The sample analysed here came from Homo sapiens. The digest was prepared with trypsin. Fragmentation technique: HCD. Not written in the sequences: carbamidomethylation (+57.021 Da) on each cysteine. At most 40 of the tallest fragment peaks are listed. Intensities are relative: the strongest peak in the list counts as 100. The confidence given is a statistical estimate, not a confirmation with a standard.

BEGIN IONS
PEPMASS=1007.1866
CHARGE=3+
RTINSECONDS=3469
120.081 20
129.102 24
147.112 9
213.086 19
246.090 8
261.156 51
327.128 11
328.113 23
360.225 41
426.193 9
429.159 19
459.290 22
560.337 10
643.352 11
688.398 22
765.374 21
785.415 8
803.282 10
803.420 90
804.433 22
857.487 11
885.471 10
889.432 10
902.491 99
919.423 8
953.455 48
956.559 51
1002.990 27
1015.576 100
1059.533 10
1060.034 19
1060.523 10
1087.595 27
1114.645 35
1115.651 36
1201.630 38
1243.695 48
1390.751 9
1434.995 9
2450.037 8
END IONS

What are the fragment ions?
147.112: y1; 261.156: y2; 360.225: y3; 459.290: y4; 560.337: y5; 688.398: y6; 803.420: y7; 902.491: y8; 1015.576: y9; 1114.645: y10; 1243.695: y11; 1390.751: y12; 643.352: b5; 857.487: b7; 956.559: b8; 1087.595: b9; 1201.630: b10; 953.455: b16²⁺; 1002.990: b17²⁺; 1059.533: b18²⁺; 129.102: y1-H2O; 785.415: y7-H2O; 885.471: y8-NH3; 213.086: PD internal; 246.090: MN internal; 327.128: NPD internal; 328.113: PDD internal; 429.159: PDDT internal; 120.081: F immonium; 1060.034: b18²⁺ 13C; 1115.651: y10 13C

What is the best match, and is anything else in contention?
KTHLYTLVMNPDDTFEVLVDQTVVNK
Conf.: confident, 99%